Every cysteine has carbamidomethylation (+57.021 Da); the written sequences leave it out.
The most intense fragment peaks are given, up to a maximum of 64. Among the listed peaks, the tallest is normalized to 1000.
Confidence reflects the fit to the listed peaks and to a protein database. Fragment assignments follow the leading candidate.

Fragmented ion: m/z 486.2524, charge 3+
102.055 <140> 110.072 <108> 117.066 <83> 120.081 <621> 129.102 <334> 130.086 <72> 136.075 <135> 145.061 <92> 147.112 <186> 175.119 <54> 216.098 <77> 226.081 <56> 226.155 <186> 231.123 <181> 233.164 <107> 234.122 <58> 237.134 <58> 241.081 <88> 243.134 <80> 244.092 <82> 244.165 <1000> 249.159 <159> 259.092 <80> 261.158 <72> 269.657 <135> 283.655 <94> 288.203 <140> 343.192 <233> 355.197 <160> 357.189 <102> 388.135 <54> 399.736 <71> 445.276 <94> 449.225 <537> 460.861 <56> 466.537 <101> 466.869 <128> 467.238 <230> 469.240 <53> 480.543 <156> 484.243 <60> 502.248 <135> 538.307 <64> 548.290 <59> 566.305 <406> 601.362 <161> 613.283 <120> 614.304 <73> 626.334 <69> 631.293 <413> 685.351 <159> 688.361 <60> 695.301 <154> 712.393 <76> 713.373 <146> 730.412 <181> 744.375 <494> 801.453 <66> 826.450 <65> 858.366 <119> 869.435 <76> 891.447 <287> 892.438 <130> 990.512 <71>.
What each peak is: 147.11 [y_1 +K]; 244.17 [y_2 +P]; 502.25 [y_4 +EE]; 631.29 [y_5 +E]; 744.38 [y_6 +L]; 891.45 [y_7 +F]; 990.51 [y_8 +V]; 685.35 [y_12^2+]; 145.06 [b_2 +SG]; 467.24 [b_5 +GKH]; 234.12 [b_5^2+]; 566.31 [b_6 +V]; 283.66 [b_6^2+]; 713.37 [b_7 +F]; 357.19 [b_7^2+]; 826.45 [b_8 +L]; 129.10 [y_1-H2O]; 130.09 [y_1-NH3]; 226.16 [y_2-H2O]; 355.20 [y_3-H2O]; 484.24 [y_4-H2O]; 613.28 [y_5-H2O]; 449.23 [b_5-H2O]; 548.29 [b_6-H2O]; 117.07 [a_2]; 538.31 [a_6]; 233.16 [internal FL-CO]; 237.13 [internal HV]; 241.08 [internal EE-H2O]; 243.13 [internal LE]; 259.09 [internal EE]; 261.16 [internal FL]; 388.14 [internal EEE]; 102.06 [imm E]; 110.07 [imm H]; 120.08 [imm F]
Call: SGGKHVFLEEEPK (0.99)
Calculated monoisotopic mass: 1455.7358 Da; Share of listed intensity explained: 70%; Source protein: Cell shape-determining protein MreB (mreB, A0ABN3ZDS0)

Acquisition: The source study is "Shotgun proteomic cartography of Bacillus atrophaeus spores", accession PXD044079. Sample organism: Bacillus atrophaeus ATCC 9372. Spore proteins briefly migrated on SDS-PAGE, excised as a single band, trypsin digested, and analysed by LC-MS/MS on a Q Exactive HF. Conditions of this sample: strain: ATCC 9372; material: spores; extract: SDS-PAGE single band, trypsin digest. Cleavage enzyme: trypsin. Which instrument? Q Exactive HF.